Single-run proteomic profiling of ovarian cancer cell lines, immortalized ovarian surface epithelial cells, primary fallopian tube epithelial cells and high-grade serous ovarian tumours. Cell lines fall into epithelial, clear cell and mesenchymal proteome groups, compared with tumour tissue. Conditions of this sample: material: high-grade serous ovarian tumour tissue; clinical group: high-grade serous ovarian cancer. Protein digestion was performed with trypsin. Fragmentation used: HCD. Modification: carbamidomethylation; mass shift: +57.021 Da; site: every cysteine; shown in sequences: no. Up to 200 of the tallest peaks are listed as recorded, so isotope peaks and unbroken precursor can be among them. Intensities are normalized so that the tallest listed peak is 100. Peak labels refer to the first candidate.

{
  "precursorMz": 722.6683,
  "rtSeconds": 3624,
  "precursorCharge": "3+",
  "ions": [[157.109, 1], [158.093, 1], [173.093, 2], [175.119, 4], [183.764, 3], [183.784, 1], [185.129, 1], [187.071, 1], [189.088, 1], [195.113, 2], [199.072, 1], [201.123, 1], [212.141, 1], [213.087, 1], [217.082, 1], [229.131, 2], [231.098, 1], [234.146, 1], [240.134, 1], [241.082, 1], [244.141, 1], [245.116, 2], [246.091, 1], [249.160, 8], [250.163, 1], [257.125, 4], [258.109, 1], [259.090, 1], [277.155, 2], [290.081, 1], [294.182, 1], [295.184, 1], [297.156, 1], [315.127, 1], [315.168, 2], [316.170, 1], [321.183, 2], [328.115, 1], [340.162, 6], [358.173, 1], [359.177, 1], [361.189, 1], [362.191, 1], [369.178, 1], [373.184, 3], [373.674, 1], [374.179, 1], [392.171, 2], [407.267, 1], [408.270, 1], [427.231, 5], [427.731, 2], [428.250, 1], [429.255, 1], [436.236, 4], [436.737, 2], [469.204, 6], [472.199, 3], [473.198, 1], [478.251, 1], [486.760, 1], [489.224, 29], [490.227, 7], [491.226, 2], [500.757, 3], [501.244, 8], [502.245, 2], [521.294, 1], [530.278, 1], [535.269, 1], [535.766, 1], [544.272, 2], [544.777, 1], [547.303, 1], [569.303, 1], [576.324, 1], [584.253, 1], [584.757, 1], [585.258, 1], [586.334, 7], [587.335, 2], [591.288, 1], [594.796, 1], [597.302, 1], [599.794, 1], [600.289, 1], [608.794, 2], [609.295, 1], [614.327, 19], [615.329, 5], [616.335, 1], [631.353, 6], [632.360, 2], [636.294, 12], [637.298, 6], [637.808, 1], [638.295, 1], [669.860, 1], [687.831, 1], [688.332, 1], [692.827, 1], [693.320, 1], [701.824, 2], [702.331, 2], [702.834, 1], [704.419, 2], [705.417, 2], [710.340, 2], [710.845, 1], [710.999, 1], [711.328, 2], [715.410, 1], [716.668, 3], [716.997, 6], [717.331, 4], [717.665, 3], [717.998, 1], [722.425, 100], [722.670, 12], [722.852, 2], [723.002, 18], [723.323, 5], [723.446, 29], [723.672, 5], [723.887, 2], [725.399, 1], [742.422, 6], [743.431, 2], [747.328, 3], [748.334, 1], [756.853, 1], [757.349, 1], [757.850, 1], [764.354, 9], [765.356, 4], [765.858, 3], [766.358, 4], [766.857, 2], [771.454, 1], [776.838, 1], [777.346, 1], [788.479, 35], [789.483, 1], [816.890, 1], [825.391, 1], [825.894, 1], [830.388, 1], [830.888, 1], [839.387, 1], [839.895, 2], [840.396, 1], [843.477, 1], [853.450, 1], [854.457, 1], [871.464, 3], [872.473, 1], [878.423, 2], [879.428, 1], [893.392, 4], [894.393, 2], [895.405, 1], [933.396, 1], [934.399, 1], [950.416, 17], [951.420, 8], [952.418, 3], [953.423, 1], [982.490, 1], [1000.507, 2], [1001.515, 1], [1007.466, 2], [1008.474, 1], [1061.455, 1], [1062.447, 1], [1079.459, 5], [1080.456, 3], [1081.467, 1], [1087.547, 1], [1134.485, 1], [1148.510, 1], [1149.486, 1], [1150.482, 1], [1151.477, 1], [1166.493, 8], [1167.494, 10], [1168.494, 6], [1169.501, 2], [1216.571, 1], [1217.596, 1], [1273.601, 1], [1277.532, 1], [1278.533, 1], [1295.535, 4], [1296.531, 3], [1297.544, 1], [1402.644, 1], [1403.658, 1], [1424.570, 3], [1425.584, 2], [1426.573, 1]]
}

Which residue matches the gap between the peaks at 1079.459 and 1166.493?
Between the peaks lies a gap of 87.034, matching serine (S), for which the residue mass is 87.032.

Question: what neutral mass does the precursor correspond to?
The expression (m/z − 1.00728) × 3 evaluates to 2164.983 Da.

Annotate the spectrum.
- y1, 175.119
- y3, 392.171
- y4, 489.224
- y4++, 245.116
- y5, 636.294
- y6, 764.354
- y7, 893.392
- y8, 950.416
- y9, 1079.459
- y10, 1166.493
- y11, 1295.535
- y12, 1424.570
- y13++, 776.838
- b2, 244.141
- b3, 373.184
- b4, 501.244
- b5, 614.327
- b6, 742.422
- b7, 871.464
- b7++, 436.236
- b8, 1000.507
- b8++, 500.757
- b9, 1087.547
- b9++, 544.272
- b10, 1216.571
- b10++, 608.794
- b11, 1273.601
- b12, 1402.644
- b12++, 701.824
- b14++, 839.387
- y1-H2O, 157.109
- y1-NH3, 158.093
- y4-NH3, 472.199
- y6-NH3, 747.328
- y8-NH3, 933.396
- y9-H2O, 1061.455
- y11-H2O, 1277.532
- b5-NH3, 597.302
- b6-NH3, 725.399
- b7-H2O, 853.450
- b7-H2O++, 427.231
- b8-H2O, 982.490
- b9-H2O++, 535.269
- b10-H2O++, 599.794
- b12-H2O++, 692.827
- b13-H2O++, 756.853
- b13-NH3++, 757.349
- b14-H2O++, 830.388
- a5, 586.334
- precursor-H2O+++, 716.668
- precursor-NH3+++, 716.997
- precursor+++, 722.670
- int(EG), 187.071
- int(SE-CO), 189.088
- int(SE-H2O), 199.072
- int(SE), 217.082
- int(EQ), 258.109
- b7-H2O++ isotope, 427.731
- b7++ isotope, 436.737
- y4-NH3 isotope, 473.198
- y4 isotope, 490.227
- y4 2nd isotope, 491.226
- b4 isotope, 502.245
- b9-H2O++ isotope, 535.766
- b9++ isotope, 544.777
- a5 isotope, 587.335
- b10++ isotope, 609.295
- b5 isotope, 615.329
- b5 2nd isotope, 616.335
- y5 isotope, 637.298
- b12++ isotope, 702.331
- b12++ 2nd isotope, 702.834
- precursor-NH3+++ isotope, 717.331
- precursor-NH3+++ 2nd isotope, 717.665
- precursor-NH3+++ 3rd isotope, 717.998
- precursor+++ isotope, 723.002
- b6 isotope, 743.431
- y6-NH3 isotope, 748.334
- b13-NH3++ isotope, 757.850
- y6 isotope, 765.356
- y13++ isotope, 777.346
- b14-H2O++ isotope, 830.888
- b14++ isotope, 839.895
- b14++ 2nd isotope, 840.396
- b7-H2O isotope, 854.457
- b7 isotope, 872.473
- y7 isotope, 894.393
- y8-NH3 isotope, 934.399
- y8 isotope, 951.420
- y8 2nd isotope, 952.418
- y8 3rd isotope, 953.423
- b8 isotope, 1001.515
- y9 isotope, 1080.456
- y9 2nd isotope, 1081.467
- y10 isotope, 1167.494
- y10 2nd isotope, 1168.494
- y10 3rd isotope, 1169.501
- y11-H2O isotope, 1278.533
- y11 isotope, 1296.531
- y11 2nd isotope, 1297.544
- b12 isotope, 1403.658
- y12 isotope, 1425.584

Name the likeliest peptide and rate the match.
RSEQLKEESEGEQFPGCR
Certainty: near certain, 99%

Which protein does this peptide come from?
Spondin-1 (SPON1, Q9HCB6), residues 739 to 756.